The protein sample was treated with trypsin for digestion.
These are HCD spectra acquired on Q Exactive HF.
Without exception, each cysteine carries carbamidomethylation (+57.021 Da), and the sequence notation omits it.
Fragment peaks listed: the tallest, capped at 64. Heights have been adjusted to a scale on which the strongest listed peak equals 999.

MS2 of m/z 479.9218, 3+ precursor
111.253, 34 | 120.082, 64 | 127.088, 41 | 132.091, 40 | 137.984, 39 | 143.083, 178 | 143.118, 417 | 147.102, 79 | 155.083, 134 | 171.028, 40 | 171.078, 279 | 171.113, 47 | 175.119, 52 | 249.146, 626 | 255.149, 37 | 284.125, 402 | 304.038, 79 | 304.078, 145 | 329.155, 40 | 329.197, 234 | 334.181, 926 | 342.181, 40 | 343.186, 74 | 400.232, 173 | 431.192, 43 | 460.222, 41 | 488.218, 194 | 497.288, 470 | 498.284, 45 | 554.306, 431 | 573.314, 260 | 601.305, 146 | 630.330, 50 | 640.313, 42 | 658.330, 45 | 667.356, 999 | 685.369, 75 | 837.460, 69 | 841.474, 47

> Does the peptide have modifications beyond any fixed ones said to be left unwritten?
Yes - oxidation on P9.

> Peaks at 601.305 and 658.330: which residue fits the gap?
For a gap of 57.025, the match is glycine (G), with residue mass 57.021.

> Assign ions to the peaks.
y1 at 175.119 | y3 at 329.197 | y4 at 400.232 | y5 at 497.288 | y5²⁺ at 249.146 | y6 at 554.306 | y7 at 667.356 | y7²⁺ at 334.181 | y9 at 837.460 | b2 at 171.113 | b6 at 601.305 | b7 at 658.330 | y2-NH3 at 255.149 | b7-H2O at 640.313 | a2 at 143.118 | a7 at 630.330 | internal PG-CO at 127.088 | internal P[Oxidation]G-CO at 143.083 | internal PG at 155.083 | internal P[Oxidation]G at 171.078 | internal PGE at 284.125 | internal PGEF at 431.192 | internal PGEFG at 488.218 | imm F at 120.082

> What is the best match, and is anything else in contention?
1. GLPGEFGLP[Oxidation]GPAGPR [0.90]

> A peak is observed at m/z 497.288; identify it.
The ion y5 gives the peak at m/z 497.288; it corresponds to the last 5 residues (PAGPR), charge 1+.

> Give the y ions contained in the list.
y1, y3, y4, y5, y6, y7 and y9.

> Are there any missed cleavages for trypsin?
None were missed.

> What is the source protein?
Collagen alpha-2(I) chain (Col1a2, Q01149), residues 580 to 594.